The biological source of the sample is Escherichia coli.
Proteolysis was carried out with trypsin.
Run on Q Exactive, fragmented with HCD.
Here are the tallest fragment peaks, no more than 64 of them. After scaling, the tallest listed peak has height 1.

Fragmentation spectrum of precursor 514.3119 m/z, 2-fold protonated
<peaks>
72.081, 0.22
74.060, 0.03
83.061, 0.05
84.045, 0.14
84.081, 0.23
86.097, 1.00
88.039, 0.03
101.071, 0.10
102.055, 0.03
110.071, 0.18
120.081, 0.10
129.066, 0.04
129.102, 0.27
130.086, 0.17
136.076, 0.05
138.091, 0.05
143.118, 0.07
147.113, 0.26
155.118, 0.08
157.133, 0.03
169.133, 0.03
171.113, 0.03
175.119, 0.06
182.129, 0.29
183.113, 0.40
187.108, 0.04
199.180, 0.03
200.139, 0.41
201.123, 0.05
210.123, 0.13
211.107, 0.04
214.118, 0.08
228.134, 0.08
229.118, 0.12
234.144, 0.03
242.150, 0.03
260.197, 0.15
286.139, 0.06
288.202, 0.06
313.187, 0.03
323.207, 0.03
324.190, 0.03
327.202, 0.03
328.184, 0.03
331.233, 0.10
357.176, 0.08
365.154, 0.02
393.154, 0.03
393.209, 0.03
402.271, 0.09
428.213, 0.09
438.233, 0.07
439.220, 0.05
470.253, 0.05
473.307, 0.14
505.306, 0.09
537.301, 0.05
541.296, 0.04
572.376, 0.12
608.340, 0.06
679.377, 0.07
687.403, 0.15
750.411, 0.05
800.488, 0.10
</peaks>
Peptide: QVLDVAAALK, 0.99
Mass error: +1.8 ppm
Matched intensity: 73%
Backbone bonds with an ion: 8 of 9
Protein's organism: Escherichia coli
Neutral mass: 1026.609 Da
Order not fixed by the main ion series: Q1-V2
Matched peaks: imm. V at 72.081; imm. Q-NH3 at 84.045; imm. K-NH3 at 84.081; imm. L/I at 86.097; imm. D at 88.039; a1 at 101.071; y1-H2O at 129.102; y1-NH3 at 130.086; int. VA-CO at 143.118; y1 at 147.113; int. VA at 171.113; a2 at 200.139; int. LD-CO at 201.123; b2-H2O at 210.123; b2-NH3 at 211.107; int. AAA at 214.118; b2 at 228.134; int. LD at 229.118; int. VAA at 242.150; y2 at 260.197; int. DVA at 286.139; int. VAAA at 313.187; b3-H2O at 323.207; b3-NH3 at 324.190; int. AAAL at 327.202; int. VLD at 328.184; y3 at 331.233; int. DVAA at 357.176; y4 at 402.271; b4-H2O at 438.233; b4-NH3 at 439.220; y5 at 473.307; precursor-H2O(2+) at 505.306; b5-H2O at 537.301; y6 at 572.376; b6-H2O at 608.340; b7-H2O at 679.377; y7 at 687.403; b8-H2O at 750.411; y8 at 800.488